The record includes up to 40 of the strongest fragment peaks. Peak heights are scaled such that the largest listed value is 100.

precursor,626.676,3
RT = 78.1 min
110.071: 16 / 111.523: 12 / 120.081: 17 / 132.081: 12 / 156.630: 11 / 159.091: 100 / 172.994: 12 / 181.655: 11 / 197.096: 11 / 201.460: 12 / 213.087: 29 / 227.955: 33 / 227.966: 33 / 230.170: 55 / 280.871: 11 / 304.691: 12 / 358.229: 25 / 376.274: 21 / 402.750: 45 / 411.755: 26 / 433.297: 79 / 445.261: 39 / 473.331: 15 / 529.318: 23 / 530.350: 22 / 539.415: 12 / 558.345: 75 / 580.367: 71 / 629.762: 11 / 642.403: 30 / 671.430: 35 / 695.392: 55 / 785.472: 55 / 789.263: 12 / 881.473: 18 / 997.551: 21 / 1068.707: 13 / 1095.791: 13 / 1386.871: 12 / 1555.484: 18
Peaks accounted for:
159.09,imm(W)
433.30,y2
558.35,b3
580.37,y3
785.47,b5
230.17,tag ion
695.39,y4
445.26,b2
671.43,b4
213.09,internal-PD
358.23,b1
530.35,a3
997.55,b7
376.27,y1
881.47,y5
120.08,imm(F)
Candidate: (+229.16)-QSIINPDWDFGK(+229.16), high, 99%
Formula: C81[13C]8H134N18[15N]2O24 | Share of listed intensity explained: 63% | Bond coverage: 10 of 11 | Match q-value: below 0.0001 | Neutral mass: 1877.006 Da

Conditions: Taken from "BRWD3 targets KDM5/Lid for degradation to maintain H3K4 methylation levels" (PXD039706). The sample material stems from Drosophila melanogaster. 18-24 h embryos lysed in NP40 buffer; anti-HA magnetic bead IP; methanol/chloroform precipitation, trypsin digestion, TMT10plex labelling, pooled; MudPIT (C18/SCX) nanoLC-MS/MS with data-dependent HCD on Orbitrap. Protease: trypsin. The measurements used Orbitrap Fusion as the mass spectrometer and HCD for fragmentation.